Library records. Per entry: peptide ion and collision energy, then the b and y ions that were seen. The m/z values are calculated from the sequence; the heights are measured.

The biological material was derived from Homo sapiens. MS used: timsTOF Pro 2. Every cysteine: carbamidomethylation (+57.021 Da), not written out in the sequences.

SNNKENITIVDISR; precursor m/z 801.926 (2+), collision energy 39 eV
[262.15, 500] (y2)
[316.13, 639] (b3)
[444.22, 626] (b4)
[490.26, 999] (y4)
[573.26, 127] (b5)
[589.33, 513] (y5)
[687.31, 273] (b6)
[702.41, 746] (y6)
[800.39, 926] (b7)
[803.46, 440] (y7)
[901.44, 466] (b8)
[916.55, 426] (y8)
[1014.52, 713] (b9)
[1030.59, 480] (y9)
[1159.63, 293] (y10)
[1228.62, 313] (b11)
[1287.73, 406] (y11)
[1341.70, 306] (b12)

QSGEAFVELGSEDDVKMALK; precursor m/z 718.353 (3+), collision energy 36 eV
[260.20, 330] (y2)
[331.23, 315] (y3)
[402.16, 271] (b4)
[460.25, 354] (y8 2+)
[462.27, 301] (y4)
[473.20, 238] (b5)
[524.77, 417] (y9 2+)
[568.29, 795] (y10 2+)
[590.37, 407] (y5)
[596.80, 606] (y11 2+)
[620.27, 126] (b6)
[653.34, 412] (y12 2+)
[689.44, 364] (y6)
[717.86, 398] (y13 2+)
[719.34, 189] (b7)
[767.40, 999] (y14 2+)
[804.46, 373] (y7)
[840.93, 587] (y15 2+)
[848.38, 539] (b8)
[876.45, 839] (y16 2+)
[919.49, 281] (y8)
[940.97, 310] (y17 2+)
[947.43, 407] (b18 2+)
[961.46, 330] (b9)
[969.48, 509] (y18 2+)
[1013.00, 340] (y19 2+)
[1018.48, 262] (b10)
[1048.53, 281] (y9)
[1135.57, 252] (y10)
[1192.59, 209] (y11)
[1305.67, 417] (y12)
[1434.71, 175] (y13)

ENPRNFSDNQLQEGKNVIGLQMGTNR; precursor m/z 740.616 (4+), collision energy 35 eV
[353.67, 654] (y6 2+)
[438.72, 528] (y8 2+)
[447.23, 501] (y4)
[495.26, 523] (y9 2+)
[497.25, 209] (b4)
[537.73, 345] (b9 2+)
[578.27, 419] (y5)
[601.76, 314] (b10 2+)
[611.29, 327] (b5)
[658.30, 454] (b11 2+)
[694.38, 999] (y13 2+)
[706.33, 838] (y6)
[758.36, 240] (b6)
[758.90, 205] (y14 2+)
[786.86, 310] (b13 2+)
[819.41, 157] (y7)
[822.93, 353] (y15 2+)
[845.39, 331] (b7)
[876.44, 279] (y8)
[879.41, 236] (b15 2+)
[879.47, 497] (y16 2+)
[936.44, 319] (b16 2+)
[943.50, 236] (y17 2+)
[960.42, 196] (b8)
[985.97, 393] (b17 2+)
[989.52, 310] (y9)
[1042.51, 327] (b18 2+)
[1058.03, 353] (y19 2+)
[1071.02, 196] (b19 2+)
[1074.46, 288] (b9)
[1088.59, 284] (y10)
[1191.59, 240] (b21 2+)
[1202.52, 183] (b10)
[1315.60, 227] (b11)
[1443.66, 205] (b12)
[1572.70, 279] (b13)
[1644.85, 109] (y15)

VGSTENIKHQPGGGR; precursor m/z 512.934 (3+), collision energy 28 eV
[222.12, 683] (y5 2+)
[418.73, 673] (y8 2+)
[443.24, 999] (y5)
[474.22, 373] (b5)
[547.78, 426] (b10 2+)
[571.29, 657] (y6)
[588.26, 673] (b6)
[647.34, 510] (y12 2+)
[690.85, 442] (y13 2+)
[708.35, 825] (y7)
[719.36, 415] (y14 2+)
[829.44, 447] (b8)
[836.45, 53] (y8)
[966.50, 105] (b9)
[1063.58, 263] (y10)
[1094.56, 137] (b10)

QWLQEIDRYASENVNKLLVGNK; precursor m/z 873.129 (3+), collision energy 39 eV
[261.16, 449] (y2)
[315.15, 449] (b2)
[318.18, 550] (y3)
[417.25, 711] (y4)
[428.23, 279] (b3)
[652.33, 601] (b10 2+)
[657.87, 652] (y12 2+)
[685.33, 440] (b5)
[817.38, 686] (b13 2+)
[852.97, 847] (y15 2+)
[885.55, 601] (y8)
[967.03, 999] (y17 2+)
[984.62, 533] (y9)
[1031.55, 762] (y18 2+)
[1095.58, 719] (y19 2+)
[1098.66, 677] (y10)
[1101.07, 576] (b18 2+)
[1152.12, 119] (y20 2+)
[1245.16, 390] (y21 2+)
[1633.76, 779] (b13)